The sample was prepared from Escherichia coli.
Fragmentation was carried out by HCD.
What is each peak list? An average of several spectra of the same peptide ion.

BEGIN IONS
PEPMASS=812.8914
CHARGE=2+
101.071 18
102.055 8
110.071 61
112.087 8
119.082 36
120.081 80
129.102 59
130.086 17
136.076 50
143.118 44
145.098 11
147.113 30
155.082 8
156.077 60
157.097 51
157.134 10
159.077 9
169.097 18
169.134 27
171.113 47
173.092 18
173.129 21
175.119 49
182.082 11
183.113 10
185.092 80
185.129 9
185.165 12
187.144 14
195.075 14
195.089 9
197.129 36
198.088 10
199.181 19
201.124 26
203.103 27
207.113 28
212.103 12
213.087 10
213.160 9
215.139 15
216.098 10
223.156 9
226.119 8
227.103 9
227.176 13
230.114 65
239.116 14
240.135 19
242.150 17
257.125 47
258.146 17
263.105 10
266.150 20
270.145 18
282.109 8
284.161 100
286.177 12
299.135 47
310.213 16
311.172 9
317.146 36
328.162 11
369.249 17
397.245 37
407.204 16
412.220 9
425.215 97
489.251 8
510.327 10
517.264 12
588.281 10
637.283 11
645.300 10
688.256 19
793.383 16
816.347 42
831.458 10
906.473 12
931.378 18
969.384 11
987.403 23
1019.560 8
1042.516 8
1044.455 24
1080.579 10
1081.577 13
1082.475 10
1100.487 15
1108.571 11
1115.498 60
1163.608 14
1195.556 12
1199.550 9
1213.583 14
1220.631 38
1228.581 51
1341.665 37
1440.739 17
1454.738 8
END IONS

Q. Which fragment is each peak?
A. {"156.077": "y1+", "257.125": "y2+", "328.162": "y3+", "425.215": "y4+", "588.281": "y5+", "645.300": "y6+", "1195.556": "y11+", "230.114": "b2+", "317.146": "b3+", "239.116": "y2-H2O+", "407.204": "y4-H2O+", "212.103": "b2-H2O+", "213.087": "b2-NH3+", "299.135": "b3-H2O+", "412.220": "b4-H2O+", "270.145": "int PAT", "101.071": "Q immonium", "110.071": "H immonium", "120.081": "F immonium", "136.076": "Y immonium"}

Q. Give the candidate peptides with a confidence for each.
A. TQSLFANAFGYPATH (confidence 99%)

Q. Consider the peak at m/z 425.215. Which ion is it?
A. At m/z 425.215: y4+, corresponding to the last 4 residues (PATH), charge 1+.

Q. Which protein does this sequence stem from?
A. Galactokinase (galK, P0A6T3), residues 7 to 21.